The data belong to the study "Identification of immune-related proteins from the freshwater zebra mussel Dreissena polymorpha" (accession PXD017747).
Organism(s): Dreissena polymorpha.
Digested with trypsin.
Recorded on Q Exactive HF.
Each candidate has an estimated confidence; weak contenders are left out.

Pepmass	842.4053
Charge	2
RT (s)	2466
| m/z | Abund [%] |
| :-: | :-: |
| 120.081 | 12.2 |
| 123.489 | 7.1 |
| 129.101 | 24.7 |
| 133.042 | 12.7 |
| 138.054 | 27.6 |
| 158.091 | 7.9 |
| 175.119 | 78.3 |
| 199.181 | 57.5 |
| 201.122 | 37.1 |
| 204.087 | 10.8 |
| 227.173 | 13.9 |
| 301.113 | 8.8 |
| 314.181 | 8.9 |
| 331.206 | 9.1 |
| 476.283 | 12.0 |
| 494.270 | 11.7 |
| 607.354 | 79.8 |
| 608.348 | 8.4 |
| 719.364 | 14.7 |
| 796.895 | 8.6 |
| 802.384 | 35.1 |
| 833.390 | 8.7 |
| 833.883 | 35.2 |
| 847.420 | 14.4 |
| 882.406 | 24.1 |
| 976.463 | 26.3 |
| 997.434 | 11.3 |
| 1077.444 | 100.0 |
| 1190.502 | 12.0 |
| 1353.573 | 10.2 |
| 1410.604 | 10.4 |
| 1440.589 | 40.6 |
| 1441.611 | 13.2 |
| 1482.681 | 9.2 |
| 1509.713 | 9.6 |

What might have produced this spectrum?
IISGC(+57.02)RDC(+57.02)DIYGVR, 99%

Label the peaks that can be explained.
133.042 -> immonium C(cam); 158.091 -> y1-17; 175.119 -> y1; 199.181 -> a2; 201.122 -> internal IS; 227.173 -> b2; 314.181 -> y3-17; 331.206 -> y3; 494.270 -> y4; 607.354 -> y5; 802.384 -> b7; 833.390 -> parent-18(2+); 833.883 -> parent-17(2+); 882.406 -> y7; 997.434 -> y8; 1077.444 -> b9; 1190.502 -> b10; 1353.573 -> b11; 1410.604 -> b12; 1440.589 -> y12-17
Likely interfering peptide: DLDDTM(+15.99)EQNETLSR (2+), giving 476.283 -> y4; 719.364 -> y6; 847.420 -> y7; 976.463 -> y8